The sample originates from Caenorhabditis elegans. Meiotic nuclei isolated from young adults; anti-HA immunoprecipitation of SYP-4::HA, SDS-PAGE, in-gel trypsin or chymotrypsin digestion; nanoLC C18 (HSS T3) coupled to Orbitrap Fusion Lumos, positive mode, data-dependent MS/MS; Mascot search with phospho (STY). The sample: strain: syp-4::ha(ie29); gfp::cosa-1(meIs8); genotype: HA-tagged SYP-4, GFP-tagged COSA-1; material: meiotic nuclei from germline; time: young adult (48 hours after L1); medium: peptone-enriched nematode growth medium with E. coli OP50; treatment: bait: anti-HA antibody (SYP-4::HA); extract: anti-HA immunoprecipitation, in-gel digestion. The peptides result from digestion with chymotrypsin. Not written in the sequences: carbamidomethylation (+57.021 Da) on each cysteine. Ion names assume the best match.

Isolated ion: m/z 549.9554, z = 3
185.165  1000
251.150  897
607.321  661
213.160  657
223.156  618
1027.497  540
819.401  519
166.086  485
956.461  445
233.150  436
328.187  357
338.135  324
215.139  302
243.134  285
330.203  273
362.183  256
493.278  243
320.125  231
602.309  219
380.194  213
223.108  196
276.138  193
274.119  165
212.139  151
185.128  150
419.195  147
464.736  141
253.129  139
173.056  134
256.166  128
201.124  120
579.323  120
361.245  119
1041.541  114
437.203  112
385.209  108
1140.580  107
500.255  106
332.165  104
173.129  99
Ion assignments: y2 +TL = 233.150, y3 +K = 361.245, y9 = 1041.541, b2 +HL = 251.150, b3 +E = 380.194, b4 +I = 493.278, b5 +N = 607.321, b7 +PD = 819.401, b8 +H = 956.461, b9 +A = 1027.497, b10 +I = 1140.580, y2-H2O = 215.139, b3-H2O = 362.183, a2 = 223.156, a5 = 579.323, internal AI = 185.128, internal LE = 243.134, internal M[Oxidation]K = 276.138, internal AIM[Oxidation] = 332.165
Leading candidate: HLEINPDHAIM[Oxidation]KTL
Confidence: 99%
Other candidates: -
Modifications: oxidation on M11
Calculated mass: 1646.8450 Da
Bonds covered: 10 of 13
Protein: Heat shock protein 90 (hsp-90, Q18688)
Location: 603-616
Taxon: Caenorhabditis elegans
Order not shown by the fragments: H1-L2, P6-D7, T13-L14